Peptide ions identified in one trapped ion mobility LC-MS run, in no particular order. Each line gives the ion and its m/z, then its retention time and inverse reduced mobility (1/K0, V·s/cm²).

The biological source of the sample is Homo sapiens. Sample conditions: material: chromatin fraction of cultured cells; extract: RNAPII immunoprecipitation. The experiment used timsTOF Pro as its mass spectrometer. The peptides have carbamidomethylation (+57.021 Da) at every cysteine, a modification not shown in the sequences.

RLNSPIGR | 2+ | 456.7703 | 10.0 min | 0.790
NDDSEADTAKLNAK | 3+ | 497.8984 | 8.7 min | 0.814
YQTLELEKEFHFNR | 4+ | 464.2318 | 27.0 min | 0.795
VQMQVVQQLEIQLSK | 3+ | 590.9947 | 37.9 min | 0.845
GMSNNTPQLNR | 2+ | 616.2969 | 11.9 min | 0.883
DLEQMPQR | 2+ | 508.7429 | 14.0 min | 0.804
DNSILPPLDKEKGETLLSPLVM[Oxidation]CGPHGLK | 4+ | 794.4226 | 32.9 min | 1.020
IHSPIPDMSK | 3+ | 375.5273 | 17.3 min | 0.691
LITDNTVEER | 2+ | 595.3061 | 14.3 min | 0.878
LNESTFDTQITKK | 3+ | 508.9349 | 16.8 min | 0.786
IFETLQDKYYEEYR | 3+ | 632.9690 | 25.8 min | 0.872
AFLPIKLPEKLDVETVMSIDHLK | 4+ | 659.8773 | 39.7 min | 0.940
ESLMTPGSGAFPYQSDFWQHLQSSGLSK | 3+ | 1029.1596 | 39.3 min | 1.039
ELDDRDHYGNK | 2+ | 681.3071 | 6.6 min | 0.925
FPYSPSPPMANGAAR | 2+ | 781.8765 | 23.0 min | 1.012
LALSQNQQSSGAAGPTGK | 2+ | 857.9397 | 13.1 min | 1.035
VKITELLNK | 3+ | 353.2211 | 21.4 min | 0.682
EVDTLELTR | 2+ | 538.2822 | 20.5 min | 0.848
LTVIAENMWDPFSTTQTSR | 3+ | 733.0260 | 40.8 min | 0.929
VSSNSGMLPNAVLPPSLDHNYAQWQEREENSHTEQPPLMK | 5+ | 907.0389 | 31.0 min | 1.048
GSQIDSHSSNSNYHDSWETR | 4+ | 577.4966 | 12.0 min | 0.837
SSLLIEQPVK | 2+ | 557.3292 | 22.7 min | 0.864
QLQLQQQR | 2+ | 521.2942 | 11.9 min | 0.837
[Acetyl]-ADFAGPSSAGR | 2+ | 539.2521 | 19.6 min | 0.865
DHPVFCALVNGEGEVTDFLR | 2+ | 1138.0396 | 40.4 min | 1.221
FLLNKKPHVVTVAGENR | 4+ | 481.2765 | 15.3 min | 0.816
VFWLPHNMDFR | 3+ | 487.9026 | 33.4 min | 0.803
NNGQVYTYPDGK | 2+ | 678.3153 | 13.7 min | 0.911
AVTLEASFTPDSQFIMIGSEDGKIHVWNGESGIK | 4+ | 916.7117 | 37.6 min | 1.089
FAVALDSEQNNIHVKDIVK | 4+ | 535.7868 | 24.8 min | 0.833
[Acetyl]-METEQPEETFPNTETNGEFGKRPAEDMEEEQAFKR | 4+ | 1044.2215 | 25.8 min | 1.040
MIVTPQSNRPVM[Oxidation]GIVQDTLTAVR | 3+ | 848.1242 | 31.2 min | 0.971
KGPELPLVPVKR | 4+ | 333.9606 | 19.5 min | 0.696